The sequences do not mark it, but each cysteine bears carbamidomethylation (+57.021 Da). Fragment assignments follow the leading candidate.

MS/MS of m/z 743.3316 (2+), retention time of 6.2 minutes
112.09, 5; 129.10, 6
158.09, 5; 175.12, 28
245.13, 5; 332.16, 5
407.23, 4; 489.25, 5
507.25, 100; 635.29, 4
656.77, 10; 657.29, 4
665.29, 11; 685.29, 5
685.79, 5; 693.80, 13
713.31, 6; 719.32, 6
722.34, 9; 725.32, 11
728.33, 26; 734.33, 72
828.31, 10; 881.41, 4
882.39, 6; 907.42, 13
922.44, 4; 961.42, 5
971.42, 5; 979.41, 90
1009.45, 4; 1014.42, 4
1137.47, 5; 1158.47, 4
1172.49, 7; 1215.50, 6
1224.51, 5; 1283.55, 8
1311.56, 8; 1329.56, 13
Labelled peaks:
R-NH3 immonium	112.09
a2	129.10
y1-NH3	158.09
y1	175.12
y2-NH3	245.13
y3-NH3	332.16
y5-H2O	489.25
y5	507.25
y15-NH3++	656.77
y15++	665.29
y16-NH3++	685.29
y16++	693.80
parent-H2O++	734.33
y9-NH3	828.31
b12	979.41
y11-NH3	1014.42
b14	1137.47
y13-NH3	1158.47
y14-NH3	1215.50
b15	1224.51
a16	1283.55
b16	1311.56
y15	1329.56
Ranking: {"VGPGGSSVGSGDASSSR and a sodium ion in place of a proton (+21.982 Da), position not fixed by the fragments": "40%"}
Neutral mass: 1484.649 Da

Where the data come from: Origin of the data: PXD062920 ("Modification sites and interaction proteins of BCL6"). Sample: Homo sapiens. Experimental condition: material: BCL6 immunocomplex gel band; extract: BCL6 immunoprecipitation, in-gel trypsin digest; treatment: bait: BCL6. Proteins were digested with trypsin. Note that the data were acquired on Orbitrap Fusion Lumos with HCD fragmentation.